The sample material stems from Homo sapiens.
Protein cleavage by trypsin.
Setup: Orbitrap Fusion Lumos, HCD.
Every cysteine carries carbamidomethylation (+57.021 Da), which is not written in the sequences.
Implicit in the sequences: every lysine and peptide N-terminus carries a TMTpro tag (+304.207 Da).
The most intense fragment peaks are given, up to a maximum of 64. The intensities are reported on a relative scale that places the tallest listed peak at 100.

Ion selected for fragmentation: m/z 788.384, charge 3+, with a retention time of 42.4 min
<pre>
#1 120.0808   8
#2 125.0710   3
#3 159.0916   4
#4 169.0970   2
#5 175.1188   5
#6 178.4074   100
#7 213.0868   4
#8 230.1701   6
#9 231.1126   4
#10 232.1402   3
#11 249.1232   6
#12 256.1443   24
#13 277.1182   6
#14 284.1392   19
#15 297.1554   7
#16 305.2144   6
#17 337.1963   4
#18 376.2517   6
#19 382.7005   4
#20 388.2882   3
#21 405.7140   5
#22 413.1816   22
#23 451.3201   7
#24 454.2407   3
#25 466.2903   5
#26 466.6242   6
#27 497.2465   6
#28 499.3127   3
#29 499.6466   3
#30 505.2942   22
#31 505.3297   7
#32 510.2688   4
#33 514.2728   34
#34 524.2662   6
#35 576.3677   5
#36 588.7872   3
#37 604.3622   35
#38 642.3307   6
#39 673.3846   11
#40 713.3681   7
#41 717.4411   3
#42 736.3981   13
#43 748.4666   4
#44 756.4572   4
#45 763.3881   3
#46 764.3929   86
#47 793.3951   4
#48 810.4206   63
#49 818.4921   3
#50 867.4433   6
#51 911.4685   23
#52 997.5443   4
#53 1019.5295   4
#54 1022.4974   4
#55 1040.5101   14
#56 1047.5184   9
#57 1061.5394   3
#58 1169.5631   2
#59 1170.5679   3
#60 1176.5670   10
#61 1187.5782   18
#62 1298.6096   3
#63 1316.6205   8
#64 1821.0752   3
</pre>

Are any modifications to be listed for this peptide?
The answer is no.

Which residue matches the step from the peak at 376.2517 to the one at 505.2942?
The spacing of 129.0425 matches glutamate (E), whose residue mass is 129.0426.

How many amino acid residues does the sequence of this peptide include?
18 residues in total.

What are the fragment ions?
175.1188 y1; 232.1402 y2; 514.2728 y5; 642.3307 y6; 713.3681 y7; 810.4206 y8; 405.7140 y8(2+); 911.4685 y9; 1040.5101 y10; 1187.5782 y11; 1316.6205 y12; 376.2517 b1; 505.2942 b2; 604.3622 b3; 764.3929 b4; 1047.5184 b6; 1176.5670 b7; 497.2465 y5-17; 249.1232 y5-17(2+); 793.3951 y8-17; 1022.4974 y10-18; 1169.5631 y11-18; 1298.6096 y12-18; 576.3677 a3; 736.3981 a4; 1019.5295 a6; 169.0970 int(PA); 256.1443 int(PW-28); 277.1182 int(EF); 284.1392 int(PW); 297.1554 int(PAQ); 413.1816 int(PWE); 120.0808 imm. F; 159.0916 imm. W; 305.2144 whole tag; 1170.5679 y11-18 iso1

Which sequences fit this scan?
AEVCPWEFETPAQPNAGR, high

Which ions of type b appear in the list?
b1, b2, b3, b4, b6 and b7.

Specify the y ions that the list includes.
y1, y2, y5, y6, y7, y8, y9, y10, y11 and y12.

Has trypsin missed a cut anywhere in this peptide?
None present.